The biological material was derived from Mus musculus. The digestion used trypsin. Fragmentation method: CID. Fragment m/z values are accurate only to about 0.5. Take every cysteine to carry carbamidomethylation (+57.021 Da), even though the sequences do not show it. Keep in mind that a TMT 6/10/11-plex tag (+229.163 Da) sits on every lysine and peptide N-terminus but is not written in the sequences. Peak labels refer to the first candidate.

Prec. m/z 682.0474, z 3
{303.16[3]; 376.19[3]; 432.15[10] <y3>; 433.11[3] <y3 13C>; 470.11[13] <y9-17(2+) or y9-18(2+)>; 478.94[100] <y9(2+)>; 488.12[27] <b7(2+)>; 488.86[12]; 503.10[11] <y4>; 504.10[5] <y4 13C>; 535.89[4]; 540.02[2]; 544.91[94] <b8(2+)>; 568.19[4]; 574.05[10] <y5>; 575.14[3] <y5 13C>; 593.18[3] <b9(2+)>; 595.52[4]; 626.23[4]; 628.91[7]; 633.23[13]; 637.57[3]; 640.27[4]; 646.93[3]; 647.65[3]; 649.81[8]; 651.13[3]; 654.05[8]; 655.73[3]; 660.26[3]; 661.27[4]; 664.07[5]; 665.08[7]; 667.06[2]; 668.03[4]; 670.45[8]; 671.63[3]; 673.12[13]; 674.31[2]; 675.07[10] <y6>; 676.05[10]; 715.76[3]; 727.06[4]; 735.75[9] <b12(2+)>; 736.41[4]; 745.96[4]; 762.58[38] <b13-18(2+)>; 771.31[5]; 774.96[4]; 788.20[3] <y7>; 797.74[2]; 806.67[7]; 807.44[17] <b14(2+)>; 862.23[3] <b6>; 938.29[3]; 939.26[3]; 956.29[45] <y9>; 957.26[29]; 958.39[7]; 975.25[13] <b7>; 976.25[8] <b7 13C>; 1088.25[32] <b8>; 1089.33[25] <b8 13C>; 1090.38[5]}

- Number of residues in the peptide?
  The peptide is 17 residues long.

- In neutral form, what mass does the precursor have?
  In daltons, 2043.120, from (m/z − 1.00728) × 3.

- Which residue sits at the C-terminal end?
  R, that is, arginine.

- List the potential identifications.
  FSSVPDLIPALTAAEQR
Assignment confidence: 99%

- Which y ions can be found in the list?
  y3, y4, y5, y6, y7 and y9.

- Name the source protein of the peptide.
  Serine/threonine-protein phosphatase 4 regulatory subunit 4 (Ppp4r4, Q8C0Y0), residues 479 to 495.

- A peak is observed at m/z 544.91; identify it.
  m/z: 544.91 | Ion: b8(2+) | Description: the first 8 residues (FSSVPDLI), charge 2+

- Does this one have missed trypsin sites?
  None.